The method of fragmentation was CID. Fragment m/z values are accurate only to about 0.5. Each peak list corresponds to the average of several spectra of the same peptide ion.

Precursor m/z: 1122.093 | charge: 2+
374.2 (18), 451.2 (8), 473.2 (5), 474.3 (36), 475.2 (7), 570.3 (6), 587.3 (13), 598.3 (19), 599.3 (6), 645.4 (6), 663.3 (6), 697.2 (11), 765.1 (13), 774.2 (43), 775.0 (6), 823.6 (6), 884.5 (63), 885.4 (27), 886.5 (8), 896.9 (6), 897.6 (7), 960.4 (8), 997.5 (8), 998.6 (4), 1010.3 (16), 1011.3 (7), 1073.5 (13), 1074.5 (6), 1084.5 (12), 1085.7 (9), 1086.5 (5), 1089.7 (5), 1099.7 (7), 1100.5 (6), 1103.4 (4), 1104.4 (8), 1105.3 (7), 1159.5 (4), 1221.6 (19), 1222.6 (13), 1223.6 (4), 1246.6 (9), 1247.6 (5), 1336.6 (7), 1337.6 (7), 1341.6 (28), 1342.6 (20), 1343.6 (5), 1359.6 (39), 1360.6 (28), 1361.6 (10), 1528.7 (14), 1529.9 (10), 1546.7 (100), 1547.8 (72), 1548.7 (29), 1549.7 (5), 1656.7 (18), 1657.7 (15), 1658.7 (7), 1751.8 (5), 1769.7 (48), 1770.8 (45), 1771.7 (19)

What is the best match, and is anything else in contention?
Q[Gln->pyro-Glu]LPEFVPLDHSIPAEIPVMK (0.99)

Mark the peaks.
b4: 451.2
y4: 474.3
y4 isotope: 475.2
y5: 587.3
b5: 598.3
b5 isotope: 599.3
b6: 697.2
y14++: 774.2
y15++: 823.6
y8: 884.5
y8 isotope: 885.4
y16++: 896.9
y9: 997.5
y9 isotope: 998.6
y18++: 1010.3
y10: 1084.5
y10 isotope: 1085.7
b10: 1159.5
y11: 1221.6
y11 isotope: 1222.6
b11: 1246.6
b11 isotope: 1247.6
y12: 1336.6
y12 isotope: 1337.6
b12-H2O: 1341.6
b12: 1359.6
b12 isotope: 1360.6
y14-H2O: 1528.7
y14: 1546.7
y14 isotope: 1547.8
b15: 1656.7
b15 isotope: 1657.7
b16-H2O: 1751.8
b16: 1769.7
b16 isotope: 1770.8

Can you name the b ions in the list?
b4, b5, b6, b10, b11, b12, b15 and b16.

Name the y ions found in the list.
y4, y5, y8, y9, y10, y11, y12, y14, y15, y16 and y18.

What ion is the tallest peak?
The ion y14 gives the peak at m/z 1546.7; it corresponds to the last 14 residues (PLDHSIPAEIPVMK), charge 1+.